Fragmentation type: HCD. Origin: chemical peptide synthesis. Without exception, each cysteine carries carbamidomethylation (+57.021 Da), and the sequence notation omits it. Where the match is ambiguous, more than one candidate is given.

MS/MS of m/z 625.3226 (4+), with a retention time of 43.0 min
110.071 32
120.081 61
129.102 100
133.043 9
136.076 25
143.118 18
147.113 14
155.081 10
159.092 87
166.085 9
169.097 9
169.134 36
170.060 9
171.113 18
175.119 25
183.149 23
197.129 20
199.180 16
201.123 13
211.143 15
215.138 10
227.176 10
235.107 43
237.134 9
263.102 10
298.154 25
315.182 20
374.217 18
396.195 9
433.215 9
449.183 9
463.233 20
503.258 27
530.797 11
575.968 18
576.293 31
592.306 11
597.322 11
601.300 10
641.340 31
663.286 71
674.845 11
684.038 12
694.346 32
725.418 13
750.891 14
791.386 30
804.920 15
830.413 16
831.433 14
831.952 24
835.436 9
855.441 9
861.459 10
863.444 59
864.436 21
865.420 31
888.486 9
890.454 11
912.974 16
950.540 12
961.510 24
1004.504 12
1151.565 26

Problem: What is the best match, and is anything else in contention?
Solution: DFWKPVGPALHVFNVKCEAQR
Conf.: very high, 99%

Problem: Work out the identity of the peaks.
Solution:
* 110.07 = immonium H
* 120.08 = immonium F
* 133.04 = immonium C(cam)
* 155.08 = GP internal
* 159.09 = immonium W
* 169.10 = PA internal
* 169.13 = PV-CO internal
* 175.12 = y1
* 197.13 = PV internal
* 235.11 = a2
* 237.13 = HV internal
* 263.10 = b2
* 315.18 = WK internal
* 374.22 = y3
* 396.20 = y6++
* 449.18 = b3
* 463.23 = y11+++
* 503.26 = y4
* 575.97 = y15+++
* 576.29 = y9++
* 641.34 = y17+++
* 663.29 = y5
* 684.04 = y18+++
* 694.35 = y11++
* 750.89 = y12++
* 791.39 = y6
* 804.92 = b14++
* 830.41 = b7
* 863.44 = y15++
* 890.45 = y7
* 912.97 = y16++
* 961.51 = y17++
* 1004.50 = y8
* 1151.57 = y9

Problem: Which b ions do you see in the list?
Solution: b2, b3, b7 and b14.

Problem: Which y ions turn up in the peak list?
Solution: y1, y3, y4, y5, y6, y7, y8, y9, y11, y12, y15, y16, y17 and y18.